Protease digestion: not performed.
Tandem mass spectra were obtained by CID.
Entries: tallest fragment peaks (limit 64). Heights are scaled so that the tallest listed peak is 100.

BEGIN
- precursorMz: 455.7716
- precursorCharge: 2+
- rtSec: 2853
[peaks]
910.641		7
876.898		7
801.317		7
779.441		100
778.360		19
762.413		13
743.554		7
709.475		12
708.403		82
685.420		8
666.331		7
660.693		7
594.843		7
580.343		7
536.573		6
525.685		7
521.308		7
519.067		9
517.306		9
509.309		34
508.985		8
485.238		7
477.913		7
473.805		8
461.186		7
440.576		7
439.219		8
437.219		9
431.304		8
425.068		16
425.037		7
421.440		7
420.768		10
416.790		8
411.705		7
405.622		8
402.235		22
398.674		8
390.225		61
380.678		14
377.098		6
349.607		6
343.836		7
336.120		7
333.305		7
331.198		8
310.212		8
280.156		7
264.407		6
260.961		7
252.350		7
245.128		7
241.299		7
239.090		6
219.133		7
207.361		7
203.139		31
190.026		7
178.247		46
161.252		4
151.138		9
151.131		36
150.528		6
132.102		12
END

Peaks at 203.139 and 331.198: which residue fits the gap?
The residue mass of glutamine (Q) is 128.059, which matches the gap of 128.059.

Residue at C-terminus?
Leucine or isoleucine, L/I.

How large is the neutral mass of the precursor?
The m/z less the proton mass (1.00728), all multiplied by 2, is 909.529 Da.

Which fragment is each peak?
y1: 132.102
y2: 203.139
y3: 331.198
y4: 402.235
b3: 310.212
b5: 509.309
b6: 580.343
b7: 708.403
b8: 779.441
b8-NH3: 762.413

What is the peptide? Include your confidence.
VPLAQAQAL
Assignment confidence: 0.99

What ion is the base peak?
The ion b8 accounts for m/z 779.441: the first 8 residues (VPLAQAQA), charge 1+.